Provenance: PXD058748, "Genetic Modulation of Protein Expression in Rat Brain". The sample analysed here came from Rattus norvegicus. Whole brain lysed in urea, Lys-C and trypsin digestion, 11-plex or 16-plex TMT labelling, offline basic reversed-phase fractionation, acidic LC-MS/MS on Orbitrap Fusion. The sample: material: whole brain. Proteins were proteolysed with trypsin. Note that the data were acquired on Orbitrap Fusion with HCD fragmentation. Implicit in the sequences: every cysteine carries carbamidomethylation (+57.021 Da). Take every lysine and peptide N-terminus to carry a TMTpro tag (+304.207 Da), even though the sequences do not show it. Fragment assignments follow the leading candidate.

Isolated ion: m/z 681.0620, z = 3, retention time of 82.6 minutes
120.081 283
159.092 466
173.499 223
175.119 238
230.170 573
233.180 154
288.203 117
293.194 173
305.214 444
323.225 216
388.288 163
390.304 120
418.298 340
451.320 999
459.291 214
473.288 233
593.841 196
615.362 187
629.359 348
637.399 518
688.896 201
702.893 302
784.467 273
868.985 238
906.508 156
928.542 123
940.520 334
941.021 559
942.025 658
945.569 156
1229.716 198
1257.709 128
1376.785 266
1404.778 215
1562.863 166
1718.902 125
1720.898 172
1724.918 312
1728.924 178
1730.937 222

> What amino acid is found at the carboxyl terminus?
Lysine, written K.

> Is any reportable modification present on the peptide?
No, none.

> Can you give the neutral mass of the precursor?
2040.164 Da, found by subtracting 1.00728 from the m/z and multiplying the difference by 3.

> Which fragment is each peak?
{"Imm-F": 120.08, "Imm-W": 159.09, "intact tag": 305.21, "a1": 390.30, "b1": 418.30, "y1": 451.32, "b5 2+": 473.29, "b8 2+": 593.84, "b9 2+": 629.36, "y2": 637.40, "b10 2+": 702.89, "y3": 784.47, "b5-NH3": 928.54, "b5": 945.57, "a9": 1229.72, "b9": 1257.71, "a10": 1376.79, "b10": 1404.78}

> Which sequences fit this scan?
ILREEGPSAFWK
Est. probability: 99%

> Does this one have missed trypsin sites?
Yes, 1; the enzyme did not cut after R3.